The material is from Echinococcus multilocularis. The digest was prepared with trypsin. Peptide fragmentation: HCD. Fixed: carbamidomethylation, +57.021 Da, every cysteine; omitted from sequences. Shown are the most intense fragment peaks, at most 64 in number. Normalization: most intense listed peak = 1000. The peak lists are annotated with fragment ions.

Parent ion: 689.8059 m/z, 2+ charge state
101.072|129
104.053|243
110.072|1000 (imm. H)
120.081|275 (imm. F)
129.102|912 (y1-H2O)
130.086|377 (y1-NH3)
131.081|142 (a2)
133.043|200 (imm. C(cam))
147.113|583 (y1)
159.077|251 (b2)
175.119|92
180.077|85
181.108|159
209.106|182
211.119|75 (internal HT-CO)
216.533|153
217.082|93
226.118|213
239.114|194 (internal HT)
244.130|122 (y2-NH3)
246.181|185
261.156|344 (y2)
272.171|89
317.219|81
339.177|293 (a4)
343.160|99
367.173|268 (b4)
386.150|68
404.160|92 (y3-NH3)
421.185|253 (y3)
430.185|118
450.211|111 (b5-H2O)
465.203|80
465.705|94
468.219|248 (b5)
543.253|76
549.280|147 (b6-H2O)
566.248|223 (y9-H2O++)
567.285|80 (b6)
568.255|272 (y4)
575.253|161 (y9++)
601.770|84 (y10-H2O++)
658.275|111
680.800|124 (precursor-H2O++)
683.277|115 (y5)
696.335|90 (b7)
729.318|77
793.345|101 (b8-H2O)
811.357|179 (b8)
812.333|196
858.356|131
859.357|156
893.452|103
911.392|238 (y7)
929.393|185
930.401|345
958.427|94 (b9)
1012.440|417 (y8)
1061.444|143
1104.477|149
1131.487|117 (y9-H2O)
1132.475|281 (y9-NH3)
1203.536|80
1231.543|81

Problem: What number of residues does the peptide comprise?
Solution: Number of residues: 12.

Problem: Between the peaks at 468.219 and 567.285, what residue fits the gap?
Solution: The observed gap, 99.066, agrees with the residue mass of valine (V), 99.068.

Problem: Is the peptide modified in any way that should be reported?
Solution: Nope.

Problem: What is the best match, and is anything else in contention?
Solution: SAAHTVEDFCNK, 99%
Likely also present: ARAEDDAEAMAVK [z=2] - y2 246.181, y3 317.219, b5 543.253, b6 658.275, b7 729.318, b8 858.356, b9 929.393